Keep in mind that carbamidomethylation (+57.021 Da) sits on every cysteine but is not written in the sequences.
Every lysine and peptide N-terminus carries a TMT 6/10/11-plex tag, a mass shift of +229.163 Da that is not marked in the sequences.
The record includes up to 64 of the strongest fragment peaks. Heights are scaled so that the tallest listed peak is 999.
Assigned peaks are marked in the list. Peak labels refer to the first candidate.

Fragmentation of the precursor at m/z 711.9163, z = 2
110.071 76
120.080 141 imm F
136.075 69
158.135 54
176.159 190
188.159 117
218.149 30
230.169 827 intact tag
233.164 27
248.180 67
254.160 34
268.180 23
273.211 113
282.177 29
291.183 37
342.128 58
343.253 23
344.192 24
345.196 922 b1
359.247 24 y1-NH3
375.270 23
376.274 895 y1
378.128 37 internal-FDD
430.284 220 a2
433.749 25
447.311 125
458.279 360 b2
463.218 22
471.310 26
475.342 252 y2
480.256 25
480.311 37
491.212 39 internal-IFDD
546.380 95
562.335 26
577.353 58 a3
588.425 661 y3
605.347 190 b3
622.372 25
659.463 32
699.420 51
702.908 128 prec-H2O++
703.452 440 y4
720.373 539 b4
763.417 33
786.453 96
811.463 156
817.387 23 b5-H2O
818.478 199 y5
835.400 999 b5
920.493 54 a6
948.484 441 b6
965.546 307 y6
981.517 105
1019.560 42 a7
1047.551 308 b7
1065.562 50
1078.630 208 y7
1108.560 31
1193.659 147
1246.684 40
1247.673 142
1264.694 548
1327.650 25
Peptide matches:
1. DIFDDLVK (confidence 99%)
Mods: only the fixed ones
Monoisotopic mass: 1421.8172 Da
Matched intensity: 74%
Bond coverage: 7 of 7
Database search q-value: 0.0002
Source protein: AAA+ ATPase domain-containing protein (NEMVEDRAFT_v1g135061, A7SWB3)
Location: 1185-1192
Taxon: Nematostella vectensis
Measured neutral mass: 1421.818 Da

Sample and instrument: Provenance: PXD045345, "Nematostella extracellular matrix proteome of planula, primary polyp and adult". Derived from Nematostella vectensis. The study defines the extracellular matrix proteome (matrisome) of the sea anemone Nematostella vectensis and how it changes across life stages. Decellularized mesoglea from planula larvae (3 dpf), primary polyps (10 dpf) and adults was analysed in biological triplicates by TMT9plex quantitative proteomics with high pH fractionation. Proteins were proteolysed with trypsin. Acquired on Q Exactive.